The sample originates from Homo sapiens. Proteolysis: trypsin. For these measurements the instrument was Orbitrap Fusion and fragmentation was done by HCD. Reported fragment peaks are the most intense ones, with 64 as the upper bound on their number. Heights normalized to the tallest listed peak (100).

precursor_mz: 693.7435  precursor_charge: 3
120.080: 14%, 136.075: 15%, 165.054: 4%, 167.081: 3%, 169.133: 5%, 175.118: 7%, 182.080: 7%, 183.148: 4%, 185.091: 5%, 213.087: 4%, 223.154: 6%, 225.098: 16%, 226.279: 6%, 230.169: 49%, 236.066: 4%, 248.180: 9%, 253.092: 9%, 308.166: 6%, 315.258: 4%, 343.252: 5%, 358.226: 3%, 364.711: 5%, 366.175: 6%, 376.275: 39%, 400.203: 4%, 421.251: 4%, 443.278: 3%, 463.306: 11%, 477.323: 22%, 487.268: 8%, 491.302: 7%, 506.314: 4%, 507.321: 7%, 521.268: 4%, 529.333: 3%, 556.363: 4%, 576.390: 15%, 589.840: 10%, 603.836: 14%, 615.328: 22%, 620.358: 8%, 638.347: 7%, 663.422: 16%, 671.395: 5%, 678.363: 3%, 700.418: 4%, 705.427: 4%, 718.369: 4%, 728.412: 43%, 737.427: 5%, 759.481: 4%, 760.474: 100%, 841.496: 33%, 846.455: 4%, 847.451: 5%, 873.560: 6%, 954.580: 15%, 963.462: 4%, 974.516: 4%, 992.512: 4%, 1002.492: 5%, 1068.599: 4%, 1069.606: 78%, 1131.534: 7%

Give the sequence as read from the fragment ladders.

For the precursor at m/z 693.7435 in charge state 3+, the neutral mass is 2078.209 Da.

The y series is read from the C-terminus and starts from water plus a proton (19.018):
y1 376.275: +357.257 = K(+229.16)
y2 477.323: +101.048 = T
y3 576.390: +99.067 = V
y4 663.422: +87.032 = S
y5 760.474: +97.052 = P
y6 873.560: +113.086 = L/I
Between the last y ion and the whole peptide (MH+): 1205.66 = a stretch of undetermined residues

b ions read from the N-terminal end; the starting point is a proton (1.007):
b1 358.226: +357.219 = Q with the terminal +229.16
b2 487.268: +129.042 = E
b3 615.328: +128.060 = Q
b4 728.412: +113.084 = L/I
b5 841.496: +113.084 = L/I
b6 954.580: +113.084 = L/I
b7 1069.606: +115.026 = D

b 1069.606 plus y 873.560 differs from the neutral mass plus two protons by 137.06 = H

matched_peptide = (tmt)-QEQLILDHLPSVTK(tmt); calculated_mass = 2078.214 Da. The ladders do not distinguish L from I.

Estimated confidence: high
Labelled peaks: 167.081 = int(PS-H2O); 185.091 = int(PS); 225.098 = int(DH-CO); 230.169 = intact tag; 253.092 = int(DH); 358.226 = b1; 366.175 = int(LDH); 376.275 = y1; 477.323 = y2; 487.268 = b2; 576.390 = y3; 603.836 = b8++; 615.328 = b3; 663.422 = y4; 700.418 = a4; 728.412 = b4; 760.474 = y5; 841.496 = b5; 873.560 = y6; 954.580 = b6; 1069.606 = b7